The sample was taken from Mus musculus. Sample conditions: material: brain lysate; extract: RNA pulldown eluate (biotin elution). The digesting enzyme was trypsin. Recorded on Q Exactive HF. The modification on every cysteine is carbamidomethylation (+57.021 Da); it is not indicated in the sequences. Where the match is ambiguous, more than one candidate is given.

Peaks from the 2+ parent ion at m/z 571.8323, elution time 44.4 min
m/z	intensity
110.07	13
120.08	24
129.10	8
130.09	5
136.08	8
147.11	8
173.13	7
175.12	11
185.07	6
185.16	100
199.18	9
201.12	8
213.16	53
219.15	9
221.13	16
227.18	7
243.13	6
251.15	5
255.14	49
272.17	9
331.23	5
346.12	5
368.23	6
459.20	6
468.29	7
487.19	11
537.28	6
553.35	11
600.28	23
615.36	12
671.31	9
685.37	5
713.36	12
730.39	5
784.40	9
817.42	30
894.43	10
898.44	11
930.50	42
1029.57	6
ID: IVISDFHLAK (99%)
Modifications: none
Molecular formula: C54H87N13O14
Monoisotopic mass: 1141.6495 Da
Share of listed intensity explained: 60%
Bond coverage: 8 of 9
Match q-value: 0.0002
Protein match: CaM kinase-like vesicle-associated protein (Camkv, Q3UHL1)
Annotation:
imm(H): 110.07
imm(F): 120.08
y1-H2O: 129.10
y1-NH3: 130.09
y1: 147.11
a2: 185.16
y2-NH3: 201.12
b2: 213.16
HL internal: 251.15
y3: 331.23
y4: 468.29
SDFH internal: 487.19
y5: 615.36
y6-NH3: 713.36
y6: 730.39
y7: 817.42
y8: 930.50
y9: 1029.57